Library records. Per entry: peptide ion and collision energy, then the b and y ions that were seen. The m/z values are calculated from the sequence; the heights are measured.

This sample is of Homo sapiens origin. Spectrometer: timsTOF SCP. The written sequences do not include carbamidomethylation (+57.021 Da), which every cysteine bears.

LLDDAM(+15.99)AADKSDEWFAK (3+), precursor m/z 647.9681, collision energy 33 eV
631.782	999	b12++
680.340	624	y5
858.365	369	y15++
898.396	256	b16++
914.907	595	y16++
1010.494	327	y8
1125.521	446	y9

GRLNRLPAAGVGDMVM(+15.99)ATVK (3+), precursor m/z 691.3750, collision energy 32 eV
347.229	798	y3
418.266	999	y4
439.770	695	b8++
553.333	402	b11++
562.278	261	y11++
565.301	483	y5
639.357	418	b13++
664.370	331	y6
704.878	543	b14++
754.412	342	b15++
795.410	255	y7
827.929	396	b16++
863.448	614	b17++
913.972	483	b18++
967.459	353	y9

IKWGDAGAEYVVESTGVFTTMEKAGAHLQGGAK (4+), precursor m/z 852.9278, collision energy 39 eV
242.186	341	b2
275.171	66	y3
332.193	320	y4
428.266	247	b3
464.730	418	b9++
485.287	143	b4
546.261	999	b10++
573.336	376	y6
595.796	202	b11++
600.314	143	b5
645.330	289	b12++
671.351	188	b6
699.862	539	y14++
709.851	380	b13++
710.394	174	y7
728.373	240	b7
750.385	164	y15++
753.367	442	b14++
823.920	282	y16++
832.402	390	b16++
873.454	285	y17++
881.936	271	b17++
901.965	693	y18++
909.490	310	y10
928.452	258	b9
952.488	418	y19++
996.004	324	y20++
1037.585	271	y11
1056.518	407	b20++
1060.526	240	y21++
1091.516	271	b10
1110.060	390	y22++
1190.584	191	b11
1289.652	129	b12
1499.764	136	y15

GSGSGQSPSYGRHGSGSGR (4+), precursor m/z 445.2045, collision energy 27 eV
319.172	153	y3
329.157	145	y7++
376.194	193	y4
407.207	255	y8++
435.718	156	y9++
463.226	200	y5
517.250	210	y10++
520.247	188	y6
560.766	553	y11++
561.226	195	b7
561.252	97	b12++
609.292	999	y12++
652.808	308	y13++
657.306	103	y7
658.292	112	b14++
745.311	140	b9
745.348	158	y15++
817.375	118	y17++

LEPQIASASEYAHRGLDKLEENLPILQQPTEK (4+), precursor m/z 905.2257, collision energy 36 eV
422.232	502	y7++
474.256	573	y4
527.301	999	y9++
581.329	193	b5
602.314	421	y5
652.366	415	b6
730.373	742	y6
1053.594	315	y9

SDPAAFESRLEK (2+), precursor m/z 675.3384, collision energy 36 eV
300.119	999	b3
371.156	465	b4
442.193	502	b5
545.341	515	y4
589.262	402	b6
632.373	496	y5
761.415	647	y6
908.484	584	y7
961.437	766	b9
979.521	308	y8
1050.558	923	y9
1074.521	547	b10
1147.611	704	y10

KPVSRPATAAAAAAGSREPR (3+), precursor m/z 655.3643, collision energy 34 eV
272.172	999	y2
401.214	292	y3
454.769	772	b9++
490.288	616	b10++
525.806	642	b11++
561.325	859	b12++
568.357	437	b5
596.844	599	b13++
614.823	448	y13++
644.347	561	y5
650.342	232	y14++
698.868	459	y15++
701.369	421	y6
772.406	281	y7
776.919	540	y16++
843.443	205	y8
846.961	432	b18++

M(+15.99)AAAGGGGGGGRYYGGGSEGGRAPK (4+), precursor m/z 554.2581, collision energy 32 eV
290.117	593	b3
293.177	999	y6++
458.236	909	y10++
528.325	145	y5
585.347	730	y6
714.389	531	y7
801.421	427	y8
841.903	717	y18++
898.925	572	y20++
915.464	586	y10
972.486	696	y11

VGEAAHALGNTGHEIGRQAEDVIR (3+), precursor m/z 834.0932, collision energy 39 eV
387.271	610	y3
502.298	324	y4
565.273	558	b6
636.310	675	b7
749.394	422	b8
830.437	344	y7
835.922	539	b17++
876.443	934	y16++
920.458	525	b10
932.985	370	y17++
968.503	999	y18++
1037.033	772	y19++
1057.504	863	b21++

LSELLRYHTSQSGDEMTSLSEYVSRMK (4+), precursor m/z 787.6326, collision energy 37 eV
392.213	502	y6++
500.250	999	y8++
600.308	801	y10++
620.355	538	y5
664.852	497	b11++
708.367	274	b12++
783.418	233	y6
858.913	639	b15++
875.499	162	b7
910.414	553	y16++
924.433	228	b16++
974.957	309	b17++
1012.557	203	b8
1018.473	416	b18++
1075.015	46	b19++

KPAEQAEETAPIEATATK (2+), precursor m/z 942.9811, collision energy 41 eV
319.198	999	y3
420.245	373	y4
426.235	679	b4
491.282	140	y5
620.325	340	y6
733.409	340	y7
830.462	380	y8

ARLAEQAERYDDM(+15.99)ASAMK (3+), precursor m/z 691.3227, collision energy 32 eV
436.222	627	y4
507.260	400	y5
513.278	999	b9++
654.295	152	y6
669.368	758	b6
709.837	586	b12++
766.329	999	y13++
769.322	455	y7
783.354	861	b13++
818.873	896	b14++
897.907	703	b16++
922.911	696	y16++
963.428	413	b17++

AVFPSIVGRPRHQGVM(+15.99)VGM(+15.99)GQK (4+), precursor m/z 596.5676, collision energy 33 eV
318.181	745	b3
332.193	581	y3
391.680	621	y7++
479.228	435	y4
536.250	412	y5
602.284	435	y11++
635.318	412	y6
659.381	378	b12++
751.921	999	b14++
782.354	344	y7
801.455	113	b15++
835.422	288	y15++
941.499	796	y17++
953.017	350	b18++
1033.541	435	y19++